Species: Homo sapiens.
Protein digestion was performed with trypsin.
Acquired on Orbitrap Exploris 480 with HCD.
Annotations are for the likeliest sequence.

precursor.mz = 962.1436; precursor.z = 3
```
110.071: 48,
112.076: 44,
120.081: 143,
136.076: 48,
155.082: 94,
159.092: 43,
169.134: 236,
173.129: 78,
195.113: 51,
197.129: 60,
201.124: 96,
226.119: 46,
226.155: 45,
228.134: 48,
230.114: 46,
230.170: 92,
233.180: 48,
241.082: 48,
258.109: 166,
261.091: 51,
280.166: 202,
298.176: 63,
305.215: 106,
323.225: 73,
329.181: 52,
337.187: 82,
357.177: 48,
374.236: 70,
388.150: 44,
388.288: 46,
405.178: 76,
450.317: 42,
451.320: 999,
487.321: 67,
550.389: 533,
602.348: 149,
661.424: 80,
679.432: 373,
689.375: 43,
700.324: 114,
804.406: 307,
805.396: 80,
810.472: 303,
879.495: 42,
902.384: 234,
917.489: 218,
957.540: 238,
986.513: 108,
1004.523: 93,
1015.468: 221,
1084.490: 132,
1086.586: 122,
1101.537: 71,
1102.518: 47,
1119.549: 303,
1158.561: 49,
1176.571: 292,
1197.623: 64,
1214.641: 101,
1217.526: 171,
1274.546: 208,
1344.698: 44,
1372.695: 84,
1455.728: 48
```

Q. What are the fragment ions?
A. imm. F (120.081); GP internal (155.082); PV-CO internal (169.134); LS-CO internal (173.129); PV internal (197.129); LS internal (201.124); VQ internal (228.134); QE-CO internal (230.114); QE internal (258.109); ME internal (261.091); PVT-H2O internal (280.166); PVT internal (298.176); cleaved tag (305.215); TVQ internal (329.181); VQE internal (357.177); QEF internal (405.178); y1 (451.320); b2-H3PO4 (487.321); y2 (550.389); b3-H3PO4 (602.348); y3-H2O (661.424); y3 (679.432); b4-H3PO4 (689.375); b3 (700.324); b5-H3PO4 (804.406); y4 (810.472); b5 (902.384); b6-H3PO4 (917.489); y5 (957.540); b7-H3PO4 (1004.523); b6 (1015.468); b7-H2O (1084.490); y6 (1086.586); b8-H3PO4 (1119.549); b9-H3PO4 (1176.571); y7-NH3 (1197.623); y7 (1214.641); b8 (1217.526); b9 (1274.546); b11-H3PO4 (1372.695)

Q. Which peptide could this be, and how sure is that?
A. (+304.21)-S(+79.97)LDSDLSDGPVTVQEFMEVK(+304.21), almost certain, 99%

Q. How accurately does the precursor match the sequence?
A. The calculated value is m/z 962.1443, and the resulting error is -0.7 ppm.